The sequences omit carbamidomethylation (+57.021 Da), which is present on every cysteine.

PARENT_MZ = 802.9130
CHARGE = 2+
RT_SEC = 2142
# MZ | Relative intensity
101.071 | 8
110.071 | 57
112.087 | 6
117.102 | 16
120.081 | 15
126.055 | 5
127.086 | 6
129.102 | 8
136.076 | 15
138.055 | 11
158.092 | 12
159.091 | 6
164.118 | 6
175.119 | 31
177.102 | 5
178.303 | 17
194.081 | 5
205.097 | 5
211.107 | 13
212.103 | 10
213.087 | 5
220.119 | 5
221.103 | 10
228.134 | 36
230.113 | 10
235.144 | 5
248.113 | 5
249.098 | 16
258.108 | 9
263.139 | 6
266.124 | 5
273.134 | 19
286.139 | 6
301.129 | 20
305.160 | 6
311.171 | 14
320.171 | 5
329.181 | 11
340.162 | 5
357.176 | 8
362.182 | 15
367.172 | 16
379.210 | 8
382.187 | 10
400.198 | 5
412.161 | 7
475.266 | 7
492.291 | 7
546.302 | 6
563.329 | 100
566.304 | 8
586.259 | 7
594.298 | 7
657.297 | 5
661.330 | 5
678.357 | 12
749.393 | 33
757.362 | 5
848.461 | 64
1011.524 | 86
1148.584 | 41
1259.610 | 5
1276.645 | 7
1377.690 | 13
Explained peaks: 175.119 = y1; 379.210 = y3; 492.291 = y4; 563.329 = y5; 678.357 = y6; 749.393 = y7; 848.461 = y8; 1011.524 = y9; 1148.584 = y10; 1276.645 = y11; 1377.690 = y12; 228.134 = b2; 329.181 = b3; 594.298 = b5; 757.362 = b6; 158.092 = y1-NH3; 305.160 = y2-NH3; 362.182 = y3-NH3; 475.266 = y4-NH3; 546.302 = y5-NH3; 661.330 = y6-NH3; 1259.610 = y11-NH3; 211.107 = b2-NH3; 311.171 = b3-H2O; 566.304 = a5; 177.102 = internal GF-CO; 205.097 = internal GF; 212.103 = internal QT-H2O; 230.113 = internal QT; 235.144 = internal YV-CO; 258.108 = internal ADA; 263.139 = internal YV; 266.124 = internal QH; 273.134 = internal HY-CO; 286.139 = internal VAD; 301.129 = internal HY; 357.176 = internal VADA; 367.172 = internal TQH; 400.198 = internal HYV; 101.071 = immonium Q; 110.071 = immonium H; 112.087 = immonium R-NH3; 120.081 = immonium F; 136.076 = immonium Y
Candidates, best first:
1. VQTQHYVADALGFR | 99%
Modified residues: none | Chemical formula: C72H109N21O21 | Monoisotopic mass: 1603.8107 Da | Intensity explained: 83% | Backbone bonds with an ion: 11 of 13 | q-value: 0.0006

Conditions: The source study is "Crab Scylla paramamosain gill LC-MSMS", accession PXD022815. Sample origin: Scylla paramamosain. Proteins were subjected to digestion with trypsin. Measured on Orbitrap Fusion Lumos (HCD).